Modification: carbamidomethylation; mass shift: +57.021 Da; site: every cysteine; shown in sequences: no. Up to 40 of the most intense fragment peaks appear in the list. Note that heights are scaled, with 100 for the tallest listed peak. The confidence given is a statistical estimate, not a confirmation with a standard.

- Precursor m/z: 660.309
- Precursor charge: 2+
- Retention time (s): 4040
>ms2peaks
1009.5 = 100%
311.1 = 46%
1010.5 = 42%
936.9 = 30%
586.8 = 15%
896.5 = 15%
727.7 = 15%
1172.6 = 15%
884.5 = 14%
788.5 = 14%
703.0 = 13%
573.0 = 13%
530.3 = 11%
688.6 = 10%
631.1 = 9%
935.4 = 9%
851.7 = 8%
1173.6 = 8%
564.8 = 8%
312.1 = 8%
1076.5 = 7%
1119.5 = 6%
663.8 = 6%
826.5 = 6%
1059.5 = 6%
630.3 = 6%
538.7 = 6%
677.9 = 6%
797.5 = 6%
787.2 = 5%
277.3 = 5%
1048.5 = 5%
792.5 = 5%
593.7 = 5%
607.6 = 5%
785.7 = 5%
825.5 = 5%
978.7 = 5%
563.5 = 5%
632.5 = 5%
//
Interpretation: AEALDSHTAIYE
Confidence in the match: confident, 99%
Formula: C57H86N14O22
Theoretical neutral mass: 1318.6041 Da
Share of listed intensity explained: 52%
Bond coverage: 7 of 11
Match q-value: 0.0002
Protein match: UDP-glucose:glycoprotein glucosyltransferase (gpt1, Q09140)
Species: Schizosaccharomyces pombe
Explained peaks: 1009.5 b10, 311.1 y2, 1010.5 b10 iso1, 586.8 b11++, 896.5 b9, 1172.6 b11, 935.4 y8, 1173.6 b11 iso1, 1119.5 y10, 1048.5 y9, 825.5 b8

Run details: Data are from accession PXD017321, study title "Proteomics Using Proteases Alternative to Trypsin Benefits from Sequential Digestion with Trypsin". Species sampled: Schizosaccharomyces pombe OY26. Conditions of this sample: strain: oy26; material: whole cell lysate; extract: in-gel digest with GluC. Protein digestion was performed with Glu-C. Peptides were fragmented with CID and the spectra were recorded on LTQ Orbitrap Elite. Fragment m/z values are accurate only to about 0.5.